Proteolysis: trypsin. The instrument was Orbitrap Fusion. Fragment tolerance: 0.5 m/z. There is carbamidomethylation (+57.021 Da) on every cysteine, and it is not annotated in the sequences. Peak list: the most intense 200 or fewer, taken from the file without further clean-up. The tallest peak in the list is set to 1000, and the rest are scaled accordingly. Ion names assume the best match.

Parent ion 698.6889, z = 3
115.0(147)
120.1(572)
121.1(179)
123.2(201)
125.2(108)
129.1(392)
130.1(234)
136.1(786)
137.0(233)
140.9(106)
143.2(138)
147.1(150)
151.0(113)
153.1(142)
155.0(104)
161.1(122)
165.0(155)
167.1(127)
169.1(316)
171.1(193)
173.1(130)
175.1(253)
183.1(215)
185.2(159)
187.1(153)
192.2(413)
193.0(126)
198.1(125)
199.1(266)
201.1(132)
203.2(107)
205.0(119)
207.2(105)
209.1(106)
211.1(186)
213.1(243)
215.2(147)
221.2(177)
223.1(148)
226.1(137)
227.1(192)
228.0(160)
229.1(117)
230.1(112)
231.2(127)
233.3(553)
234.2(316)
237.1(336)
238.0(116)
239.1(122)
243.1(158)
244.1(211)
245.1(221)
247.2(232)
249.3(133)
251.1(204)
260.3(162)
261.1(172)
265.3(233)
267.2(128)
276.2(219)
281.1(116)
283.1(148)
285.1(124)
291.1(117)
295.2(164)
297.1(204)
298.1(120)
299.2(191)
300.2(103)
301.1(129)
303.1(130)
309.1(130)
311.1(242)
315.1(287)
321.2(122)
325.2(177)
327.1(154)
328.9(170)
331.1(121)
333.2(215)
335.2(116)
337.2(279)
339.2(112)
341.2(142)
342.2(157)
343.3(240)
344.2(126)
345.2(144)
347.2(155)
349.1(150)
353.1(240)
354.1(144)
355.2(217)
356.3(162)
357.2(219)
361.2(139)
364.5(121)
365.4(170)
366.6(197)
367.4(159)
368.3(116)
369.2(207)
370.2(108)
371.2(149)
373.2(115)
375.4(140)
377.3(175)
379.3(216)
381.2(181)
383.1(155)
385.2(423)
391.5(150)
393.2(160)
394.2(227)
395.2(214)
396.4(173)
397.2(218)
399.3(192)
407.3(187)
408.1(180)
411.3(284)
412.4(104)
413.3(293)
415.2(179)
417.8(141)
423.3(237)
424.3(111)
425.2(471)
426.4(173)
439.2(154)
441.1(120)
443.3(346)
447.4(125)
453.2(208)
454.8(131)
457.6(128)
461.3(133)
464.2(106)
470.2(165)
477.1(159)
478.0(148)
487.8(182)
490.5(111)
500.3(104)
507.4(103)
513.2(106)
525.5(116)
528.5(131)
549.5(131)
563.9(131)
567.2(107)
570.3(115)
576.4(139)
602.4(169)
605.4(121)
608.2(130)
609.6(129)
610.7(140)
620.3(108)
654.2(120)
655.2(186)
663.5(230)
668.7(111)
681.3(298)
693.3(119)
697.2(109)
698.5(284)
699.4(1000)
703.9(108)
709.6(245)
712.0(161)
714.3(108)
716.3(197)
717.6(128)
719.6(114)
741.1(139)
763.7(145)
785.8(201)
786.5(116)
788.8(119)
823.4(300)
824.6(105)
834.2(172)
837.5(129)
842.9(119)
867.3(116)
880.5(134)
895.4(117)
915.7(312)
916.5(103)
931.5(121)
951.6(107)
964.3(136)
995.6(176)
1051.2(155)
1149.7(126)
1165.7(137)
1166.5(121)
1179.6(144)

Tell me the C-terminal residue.
That is lysine (K).

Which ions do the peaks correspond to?
147.1  y1
333.2  y3
461.3  y4
709.6  y6
823.4  y7
1179.6  y10
712.0  y12 2+
915.7  y15 2+
129.1  y1-H2O
237.1  a2
120.1  imm(F)
136.1  imm(Y)
824.6  y7 13C

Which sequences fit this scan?
YTFLFDKQDINTFQVSK
P(correct): 99%
Runners-up: none close

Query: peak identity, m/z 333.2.
Ion: y3. m/z: 333.2. Corresponds to the last 3 residues (VSK), charge 1+.